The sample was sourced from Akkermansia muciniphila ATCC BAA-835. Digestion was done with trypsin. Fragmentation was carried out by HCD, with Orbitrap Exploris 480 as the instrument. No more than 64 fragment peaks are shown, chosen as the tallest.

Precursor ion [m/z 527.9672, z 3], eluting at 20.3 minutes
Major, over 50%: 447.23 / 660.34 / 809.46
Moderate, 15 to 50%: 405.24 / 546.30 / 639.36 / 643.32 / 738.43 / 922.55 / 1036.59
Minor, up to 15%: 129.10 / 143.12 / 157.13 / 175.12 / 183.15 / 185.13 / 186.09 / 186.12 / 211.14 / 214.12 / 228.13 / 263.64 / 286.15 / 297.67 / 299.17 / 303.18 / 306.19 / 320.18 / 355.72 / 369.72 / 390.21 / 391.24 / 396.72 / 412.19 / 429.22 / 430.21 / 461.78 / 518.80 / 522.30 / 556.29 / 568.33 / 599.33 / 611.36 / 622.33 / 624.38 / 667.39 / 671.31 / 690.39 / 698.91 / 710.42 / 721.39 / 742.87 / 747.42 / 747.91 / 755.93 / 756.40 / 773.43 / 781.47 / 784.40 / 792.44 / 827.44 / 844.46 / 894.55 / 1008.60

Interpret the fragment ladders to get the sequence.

The precursor sits at m/z 527.9672 with charge 3+, so the neutral mass is 1580.880 Da.

y-ion ladder, read starting at the C-terminus, from H2O plus a proton (19.018):
y1 175.12: +156.10 = R
y2 303.18: +128.06 = Q
y3 390.21: +87.03 = S
y4 447.23: +57.02 = G
y5 546.30: +99.07 = V
y6 660.34: +114.04 = N
y7 773.43: +113.09 = L/I
y8 844.46: +71.03 = A
From the final y ion to the full peptide (MH+): 737.43 = a gap of unknown composition

The b-ion series, read from the N-terminus, with a start of 1.007 (one proton):
b2 186.09: +185.08 = a gap, perhaps A + N, or G + Q
b4 429.22: +243.13 = a gap, perhaps D + K, or R + S
b6 639.36: +210.14 = a gap, perhaps L/I + P
b7 738.43: +99.07 = V
b8 809.46: +71.03 = A
b9 922.55: +113.09 = L/I
b10 1036.59: +114.04 = N

Result: [gap 185.08][gap 243.13][gap 210.14]VALNVGSQR, incomplete where a mass is shown. Read L as L or I.

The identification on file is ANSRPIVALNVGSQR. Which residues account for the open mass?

AN accounts for the 185.08 gap (calc. 185.080).
SR accounts for the 243.13 gap (calc. 243.133).
PI accounts for the 210.14 gap (calc. 210.137).
The peptide's calculated mass is 1580.875 Da.

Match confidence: 0.99
Peak assignments: 157.13 int. AL-CO, 175.12 y(1), 183.15 int. PI-CO, 185.13 int. AL, 186.09 b(2), 186.12 int. NV-CO, 211.14 int. PI, 214.12 int. NV, 228.13 int. LN, 263.64 b(5)²⁺, 286.15 y(2)-NH3, 299.17 int. ALN, 303.18 y(2), 320.18 b(6)²⁺, 369.72 b(7)²⁺, 390.21 y(3), 396.72 b(8)-NH3²⁺, 405.24 b(8)²⁺, 412.19 b(4)-NH3, 429.22 b(4), 430.21 y(4)-NH3, 447.23 y(4), 461.78 b(9)²⁺, 518.80 b(10)²⁺, 546.30 y(5), 568.33 b(11)²⁺, 611.36 a(6), 622.33 b(6)-NH3, 639.36 b(6), 643.32 y(6)-NH3, 660.34 y(6), 690.39 y(13)-NH3²⁺, 698.91 y(13)²⁺, 721.39 b(7)-NH3, 738.43 b(7), 747.42 y(14)-NH3²⁺, 755.93 y(14)²⁺, 756.40 y(7)-NH3, 773.43 y(7), 781.47 a(8), 792.44 b(8)-NH3, 809.46 b(8), 827.44 y(8)-NH3, 844.46 y(8), 894.55 a(9), 922.55 b(9), 1008.60 a(10), 1036.59 b(10)